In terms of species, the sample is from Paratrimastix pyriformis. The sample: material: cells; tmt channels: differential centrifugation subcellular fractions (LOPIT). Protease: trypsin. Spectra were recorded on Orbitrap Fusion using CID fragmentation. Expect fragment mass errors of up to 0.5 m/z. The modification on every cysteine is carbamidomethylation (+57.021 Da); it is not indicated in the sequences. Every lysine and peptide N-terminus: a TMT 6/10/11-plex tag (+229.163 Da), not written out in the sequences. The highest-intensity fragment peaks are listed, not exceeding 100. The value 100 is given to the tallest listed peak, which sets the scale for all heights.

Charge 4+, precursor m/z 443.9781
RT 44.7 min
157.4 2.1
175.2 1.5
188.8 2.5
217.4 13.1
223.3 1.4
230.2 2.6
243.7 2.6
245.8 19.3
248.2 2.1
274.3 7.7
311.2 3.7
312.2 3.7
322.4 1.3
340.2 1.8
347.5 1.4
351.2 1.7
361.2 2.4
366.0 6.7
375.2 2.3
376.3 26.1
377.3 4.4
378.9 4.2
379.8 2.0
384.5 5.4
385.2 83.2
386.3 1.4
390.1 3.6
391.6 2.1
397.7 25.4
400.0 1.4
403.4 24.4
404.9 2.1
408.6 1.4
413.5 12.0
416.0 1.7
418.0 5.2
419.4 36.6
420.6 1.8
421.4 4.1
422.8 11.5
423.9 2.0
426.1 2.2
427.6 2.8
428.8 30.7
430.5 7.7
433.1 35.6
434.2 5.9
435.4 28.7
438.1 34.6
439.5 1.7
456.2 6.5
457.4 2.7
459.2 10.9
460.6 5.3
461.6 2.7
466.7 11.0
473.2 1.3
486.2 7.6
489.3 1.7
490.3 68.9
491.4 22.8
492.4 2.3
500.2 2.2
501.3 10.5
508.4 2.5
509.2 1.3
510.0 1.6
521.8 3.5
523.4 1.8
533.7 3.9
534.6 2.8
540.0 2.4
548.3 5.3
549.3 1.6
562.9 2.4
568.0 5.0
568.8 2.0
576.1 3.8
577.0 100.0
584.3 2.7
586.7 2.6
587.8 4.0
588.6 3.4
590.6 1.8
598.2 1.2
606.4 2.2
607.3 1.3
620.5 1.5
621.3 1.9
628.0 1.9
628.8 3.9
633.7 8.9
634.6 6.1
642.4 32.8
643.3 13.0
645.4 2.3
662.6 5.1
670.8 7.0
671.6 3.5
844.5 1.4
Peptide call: GGDFTHHNGMGGK (prob. 0.99)
Mods: only the fixed ones
Formula: C70[13C]8H119N21[15N]2O22S
Bonds covered: 7 of 12
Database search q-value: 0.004
Organism: Paratrimastix pyriformis
Cleavage: one end was not made by the enzyme
Interpreted peaks:
376.3	y1 +K
433.1	y2 +G
217.4	y2²⁺
490.3	y3 +G
245.8	y3²⁺
459.2	b3 +GGD
606.4	b4 +F
422.8	b6²⁺ +TH
577.0	b9²⁺ +HNG
385.2	b9³⁺
642.4	b10²⁺ +M
428.8	b10³⁺
466.7	b12³⁺ +GG
633.7	b10-H2O²⁺ or b10-NH3²⁺
377.3	y1 M+1
434.2	y2 M+1